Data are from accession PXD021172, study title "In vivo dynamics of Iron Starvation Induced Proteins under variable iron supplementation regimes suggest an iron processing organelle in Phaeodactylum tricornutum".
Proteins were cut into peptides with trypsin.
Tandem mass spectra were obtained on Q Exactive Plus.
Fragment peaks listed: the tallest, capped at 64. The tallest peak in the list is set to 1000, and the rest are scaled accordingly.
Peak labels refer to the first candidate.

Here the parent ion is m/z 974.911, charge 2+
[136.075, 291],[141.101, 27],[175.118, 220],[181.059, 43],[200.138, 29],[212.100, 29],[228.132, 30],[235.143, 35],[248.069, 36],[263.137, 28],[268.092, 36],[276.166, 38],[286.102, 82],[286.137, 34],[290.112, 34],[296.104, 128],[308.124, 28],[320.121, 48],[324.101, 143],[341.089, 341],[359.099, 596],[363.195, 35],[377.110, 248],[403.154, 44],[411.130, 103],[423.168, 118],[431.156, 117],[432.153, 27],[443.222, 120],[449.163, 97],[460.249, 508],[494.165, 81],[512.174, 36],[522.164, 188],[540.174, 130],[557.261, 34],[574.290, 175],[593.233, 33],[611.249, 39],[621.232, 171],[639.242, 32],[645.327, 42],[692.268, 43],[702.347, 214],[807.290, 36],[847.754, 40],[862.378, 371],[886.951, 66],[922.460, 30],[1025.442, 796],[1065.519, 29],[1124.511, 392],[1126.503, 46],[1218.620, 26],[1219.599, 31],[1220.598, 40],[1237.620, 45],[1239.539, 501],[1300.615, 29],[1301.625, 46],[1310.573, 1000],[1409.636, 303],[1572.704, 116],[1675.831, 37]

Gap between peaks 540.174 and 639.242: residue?
The spacing comes out at 99.068. That corresponds to valine (V), residue mass 99.068.

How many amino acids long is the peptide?
A total of 17 residues.

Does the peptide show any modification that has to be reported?
Yes, it is modified: carbamidomethylation on C3 and carbamidomethylation on C10.

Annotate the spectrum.
mz,ion
1310.57,y12
1025.44,y9
359.10,b3-H2O
460.25,y4
1239.54,y11
1124.51,y10
862.38,y8
1409.64,y13
136.08,immonium Y
377.11,b3
175.12,y1
702.35,y7
522.16,b4-H2O
574.29,y5
621.23,b5-H2O
324.10,internal-C(cam)Y
540.17,b4
296.10,internal-C(cam)Y-CO
443.22,y4-NH3
423.17,internal-C(cam)YV
1572.70,y14
411.13,internal-SC(cam)Y
692.27,b6-H2O
645.33,y6
611.25,a5
276.17,y2
807.29,b7-H2O
248.07,internal-SC(cam)
363.20,y3
235.14,internal-YV-CO
557.26,y5-NH3
286.14,internal-VAD
639.24,b5
212.10,internal-NP
263.14,internal-YV

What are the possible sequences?
1) ESC(cam)YVADVYC(cam)GANPSTR (0.99)

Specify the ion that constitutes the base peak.
The annotation at m/z 1310.573 is y12, which stands for the last 12 residues (ADVYCGANPSTR), charge 1+.